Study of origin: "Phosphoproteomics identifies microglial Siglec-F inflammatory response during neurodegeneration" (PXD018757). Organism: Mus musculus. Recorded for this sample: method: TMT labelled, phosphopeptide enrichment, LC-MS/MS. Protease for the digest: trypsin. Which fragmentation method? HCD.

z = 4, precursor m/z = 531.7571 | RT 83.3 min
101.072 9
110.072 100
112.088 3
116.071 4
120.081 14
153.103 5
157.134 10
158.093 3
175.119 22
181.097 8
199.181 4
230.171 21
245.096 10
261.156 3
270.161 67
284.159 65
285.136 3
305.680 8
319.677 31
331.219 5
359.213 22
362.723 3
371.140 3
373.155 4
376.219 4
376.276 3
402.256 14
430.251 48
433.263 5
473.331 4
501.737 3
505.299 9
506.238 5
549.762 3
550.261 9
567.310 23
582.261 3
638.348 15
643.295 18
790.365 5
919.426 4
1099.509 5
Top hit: (+229.16)-EAHAILPM(+15.99)QFHS(+79.97)FDR
Posterior probability: 99%
Alternative assignments: none
Molecular formula: C89[13C]4H140N24[15N]O28PS
Backbone bonds with an ion: 7 of 14
Measured neutral mass: 2122.999 Da
Fragment matches: Q immonium = 101.072, H immonium = 110.072, R-NH3 immonium = 112.088, F immonium = 120.081, y1-NH3 = 158.093, y1 = 175.119, cleaved tag = 230.171, internal PM(+15.99) = 245.096, b3++ = 284.159, internal FH = 285.136, b4++ = 319.677, a1 = 331.219, b1 = 359.213, y5++ = 371.140, internal PM(+15.99)Q = 373.155, b5++ = 376.219, a2 = 402.256, b2 = 430.251, y4-H3PO4 = 506.238, b3 = 567.310, b4 = 638.348, y5-H3PO4 = 643.295, y6-H3PO4 = 790.365